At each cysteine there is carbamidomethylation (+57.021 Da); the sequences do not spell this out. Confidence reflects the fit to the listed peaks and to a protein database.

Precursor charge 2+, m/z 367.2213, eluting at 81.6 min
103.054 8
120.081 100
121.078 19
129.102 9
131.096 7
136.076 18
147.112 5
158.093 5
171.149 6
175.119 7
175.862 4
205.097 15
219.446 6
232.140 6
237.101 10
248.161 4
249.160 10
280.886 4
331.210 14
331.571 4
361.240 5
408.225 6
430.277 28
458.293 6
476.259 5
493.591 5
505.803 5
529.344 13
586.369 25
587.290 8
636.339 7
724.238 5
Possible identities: {"FGVVVGR": "99%"}
PTMs: none; Monoisotopic mass: 732.4283 Da; Mass error: -0.3 ppm; Observed mass: 732.428 Da; Order not shown by the fragments: none
Annotation: 120.08 [imm(F)], 158.09 [y1-NH3], 175.12 [y1], 205.10 [b2], 232.14 [y2], 331.21 [y3], 430.28 [y4], 529.34 [y5], 586.37 [y6]

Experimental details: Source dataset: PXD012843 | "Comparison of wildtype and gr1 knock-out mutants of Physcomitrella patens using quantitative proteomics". Sample species: Physcomitrium patens. Recorded for this sample: material: protonema; treatment: low light; mixed genotypes: wild type background (plastid roGFP2 sensor line) and gr1 knockout. Proteolysis was carried out with trypsin. Mass spectrometer: Q Exactive. Fragmentation method: HCD.